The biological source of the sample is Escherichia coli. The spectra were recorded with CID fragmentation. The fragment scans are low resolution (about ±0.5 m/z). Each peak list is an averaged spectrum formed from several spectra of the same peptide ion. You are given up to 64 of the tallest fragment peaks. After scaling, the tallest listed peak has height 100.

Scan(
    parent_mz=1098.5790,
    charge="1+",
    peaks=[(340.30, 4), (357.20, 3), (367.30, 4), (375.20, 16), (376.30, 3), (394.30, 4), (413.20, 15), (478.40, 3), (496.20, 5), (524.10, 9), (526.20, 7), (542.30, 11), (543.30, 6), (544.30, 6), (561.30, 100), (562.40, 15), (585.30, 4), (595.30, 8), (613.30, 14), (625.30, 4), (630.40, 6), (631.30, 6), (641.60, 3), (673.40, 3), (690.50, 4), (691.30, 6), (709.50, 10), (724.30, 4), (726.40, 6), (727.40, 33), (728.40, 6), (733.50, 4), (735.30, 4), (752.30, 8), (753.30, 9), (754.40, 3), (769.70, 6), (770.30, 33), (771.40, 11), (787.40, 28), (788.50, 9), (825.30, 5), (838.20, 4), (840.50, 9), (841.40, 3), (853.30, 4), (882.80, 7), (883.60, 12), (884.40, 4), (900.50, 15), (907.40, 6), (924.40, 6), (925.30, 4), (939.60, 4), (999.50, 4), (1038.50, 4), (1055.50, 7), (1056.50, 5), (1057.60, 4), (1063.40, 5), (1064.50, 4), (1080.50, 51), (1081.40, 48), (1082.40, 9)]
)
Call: VVLPEGEEAR
P(correct): 99%
Molecular formula: C47H79N13O17 | Monoisotopic mass: 1097.5717 Da | Taxon: Escherichia coli | Order taken from the database: P4-E5, G6-E7, E8-R10
Peak labels:
* 375.20 = y3
* 376.30 = y3 iso1
* 561.30 = y5
* 562.40 = y5 iso1
* 770.30 = y7-NH3
* 771.40 = y7-NH3 iso1
* 787.40 = y7
* 788.50 = y7 iso1
* 900.50 = y8
* 1080.50 = precursor-H2O